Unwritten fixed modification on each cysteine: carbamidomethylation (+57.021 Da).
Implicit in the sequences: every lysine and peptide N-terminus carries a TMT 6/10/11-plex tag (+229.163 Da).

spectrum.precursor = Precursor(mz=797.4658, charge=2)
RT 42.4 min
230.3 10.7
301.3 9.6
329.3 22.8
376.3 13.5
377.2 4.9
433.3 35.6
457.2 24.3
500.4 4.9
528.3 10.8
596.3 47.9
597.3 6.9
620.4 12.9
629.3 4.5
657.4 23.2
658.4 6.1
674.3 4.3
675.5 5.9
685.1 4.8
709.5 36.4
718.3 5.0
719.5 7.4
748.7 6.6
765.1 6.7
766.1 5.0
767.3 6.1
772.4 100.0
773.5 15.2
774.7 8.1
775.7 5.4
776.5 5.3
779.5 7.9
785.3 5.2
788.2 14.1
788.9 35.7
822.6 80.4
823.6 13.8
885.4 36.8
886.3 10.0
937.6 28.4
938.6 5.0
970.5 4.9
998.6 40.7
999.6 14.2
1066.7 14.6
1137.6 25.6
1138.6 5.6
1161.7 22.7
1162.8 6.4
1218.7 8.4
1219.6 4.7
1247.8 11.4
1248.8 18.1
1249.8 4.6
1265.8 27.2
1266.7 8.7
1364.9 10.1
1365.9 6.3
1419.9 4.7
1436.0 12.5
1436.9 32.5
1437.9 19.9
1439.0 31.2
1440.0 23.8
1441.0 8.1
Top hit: VQAEDLLYGK - 99%
Elemental formula: C67[13C]8H122N14[15N]2O21
Monoisotopic mass: 1592.9180 Da
Explained intensity: 71%
Cleavages seen: 9 of 9
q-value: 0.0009
Taxon: Homo sapiens
Observed mass: 1592.917 Da
What each peak is: y1 376.3, y2 433.3, y3 596.3, y4 709.5, y5 822.6, y6 937.6, y7 1066.7, y8 1137.6, y9 1265.8, b1 329.3, b2 457.2, b3 528.3, b4 657.4, b5 772.4, b6 885.4, b7 998.6, b8 1161.7, b9 1218.7, a1 301.3, a3 500.4, a4 629.3, a7 970.5, precursor-H2O(2+) 788.9, y1 M+1 377.2, y3 M+1 597.3, b4 M+1 658.4, b5 M+1 773.5, y5 M+1 823.6, b6 M+1 886.3, y6 M+1 938.6, b7 M+1 999.6, y8 M+1 1138.6, b8 M+1 1162.8, b9 M+1 1219.6, y9 M+1 1266.7

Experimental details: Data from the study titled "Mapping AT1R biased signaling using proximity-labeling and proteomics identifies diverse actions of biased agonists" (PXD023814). The sample analysed here came from Homo sapiens. Experimental condition: material: cells (streptavidin-enriched proximity-labeled proteins); genotype: doxycycline-inducible AT1R-APEX overexpression; extract: biotin-streptavidin enrichment; method: TMT multiplexed labeling, Orbitrap. Digestion of the proteins employed trypsin. Precursors were fragmented using CID. The fragment scans are low resolution (about ±0.5 m/z).